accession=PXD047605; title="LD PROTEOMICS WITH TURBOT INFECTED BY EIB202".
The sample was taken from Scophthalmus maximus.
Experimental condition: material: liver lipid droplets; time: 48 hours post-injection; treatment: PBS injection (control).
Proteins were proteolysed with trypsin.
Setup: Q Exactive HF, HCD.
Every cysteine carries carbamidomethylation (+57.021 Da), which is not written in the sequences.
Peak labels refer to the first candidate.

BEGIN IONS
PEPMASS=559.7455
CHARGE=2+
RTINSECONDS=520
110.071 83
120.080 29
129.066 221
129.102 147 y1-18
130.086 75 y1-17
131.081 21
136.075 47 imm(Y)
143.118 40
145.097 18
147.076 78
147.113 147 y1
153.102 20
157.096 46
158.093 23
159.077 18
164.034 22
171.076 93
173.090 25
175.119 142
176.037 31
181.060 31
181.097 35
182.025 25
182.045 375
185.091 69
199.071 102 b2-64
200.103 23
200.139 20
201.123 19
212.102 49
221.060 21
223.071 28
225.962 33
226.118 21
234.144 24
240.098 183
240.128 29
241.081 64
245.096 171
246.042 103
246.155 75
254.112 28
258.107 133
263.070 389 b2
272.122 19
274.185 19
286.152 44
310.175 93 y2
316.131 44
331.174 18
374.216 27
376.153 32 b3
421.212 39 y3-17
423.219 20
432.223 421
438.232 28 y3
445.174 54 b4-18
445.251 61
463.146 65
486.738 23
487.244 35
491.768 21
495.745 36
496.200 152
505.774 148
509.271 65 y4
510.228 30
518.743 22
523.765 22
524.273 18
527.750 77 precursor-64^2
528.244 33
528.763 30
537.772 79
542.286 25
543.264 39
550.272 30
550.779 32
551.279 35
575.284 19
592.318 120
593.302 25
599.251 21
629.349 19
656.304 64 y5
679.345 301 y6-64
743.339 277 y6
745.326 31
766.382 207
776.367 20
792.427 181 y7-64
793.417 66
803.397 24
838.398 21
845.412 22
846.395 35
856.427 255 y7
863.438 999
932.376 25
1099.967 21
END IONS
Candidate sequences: {"DM[Oxidation]LSM[Oxidation]AQYK": "confident, 99%"}
Mods: oxidation on M2 and oxidation on M5 | Elemental formula: C46H75N11O17S2 | Theoretical neutral mass: 1117.4784 Da | Error: -1.7 ppm | Explained intensity: 29% | Measured neutral mass: 1117.476 Da | Residues the ladder does not order: D1-M2